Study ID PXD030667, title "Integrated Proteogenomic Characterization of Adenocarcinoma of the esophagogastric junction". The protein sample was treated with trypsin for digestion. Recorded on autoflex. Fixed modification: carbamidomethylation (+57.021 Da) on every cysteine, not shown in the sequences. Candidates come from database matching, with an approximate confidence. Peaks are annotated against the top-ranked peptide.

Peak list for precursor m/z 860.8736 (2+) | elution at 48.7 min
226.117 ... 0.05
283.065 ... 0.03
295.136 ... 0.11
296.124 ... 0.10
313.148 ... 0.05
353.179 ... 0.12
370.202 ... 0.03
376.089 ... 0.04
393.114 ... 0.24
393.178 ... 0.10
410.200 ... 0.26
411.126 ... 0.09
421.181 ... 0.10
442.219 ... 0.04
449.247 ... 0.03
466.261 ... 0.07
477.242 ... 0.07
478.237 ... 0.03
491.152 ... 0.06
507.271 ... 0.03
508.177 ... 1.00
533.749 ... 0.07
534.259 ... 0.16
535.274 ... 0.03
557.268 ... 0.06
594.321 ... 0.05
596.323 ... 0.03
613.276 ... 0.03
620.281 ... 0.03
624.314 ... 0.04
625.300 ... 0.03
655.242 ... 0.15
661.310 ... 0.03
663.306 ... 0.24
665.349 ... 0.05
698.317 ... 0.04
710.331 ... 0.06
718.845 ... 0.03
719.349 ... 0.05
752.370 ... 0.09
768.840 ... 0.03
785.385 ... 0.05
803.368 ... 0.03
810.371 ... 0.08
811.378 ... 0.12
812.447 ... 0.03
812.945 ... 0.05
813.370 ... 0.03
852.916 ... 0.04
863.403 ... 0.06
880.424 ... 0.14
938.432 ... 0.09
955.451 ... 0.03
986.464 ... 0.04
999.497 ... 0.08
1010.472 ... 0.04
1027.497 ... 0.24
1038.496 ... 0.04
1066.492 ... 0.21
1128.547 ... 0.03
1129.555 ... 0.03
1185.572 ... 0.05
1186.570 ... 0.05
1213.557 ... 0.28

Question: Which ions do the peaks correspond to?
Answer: 283.065 y2 +S[+79.9663]P | 411.126 y3 +Q | 508.177 y4 +P | 655.242 y5 +F | 421.181 b4 | 534.259 b5 +L | 663.306 b6 +E | 810.371 b7 +F | 938.432 b8 +Q | 1066.492 b9 +Q | 533.749 b9^2 | 1213.557 b10 +F | 313.148 y3-H3PO4 | 393.114 y3-H2O | 410.200 y4-H3PO4 | 491.152 y4-NH3 | 557.268 y5-H3PO4 | 718.845 y12-H3PO4^2 | 1038.496 a9 | 226.117 internal-PQ | 477.242 internal-PHLE | 624.314 internal-PHLEF | 752.370 internal-PHLEFQ | 719.349 y12-H3PO4^2 M+1

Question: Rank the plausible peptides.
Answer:
- ADPHLEFQQFPQS[+79.9663]P [confident]

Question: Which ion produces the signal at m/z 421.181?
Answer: m/z 421.181 is identified as b4, representing the first 4 residues (ADPH), charge 1+.

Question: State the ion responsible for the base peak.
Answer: The ion y4 gives the peak at m/z 508.177; it corresponds to the last 4 residues (PQSP), charge 1+.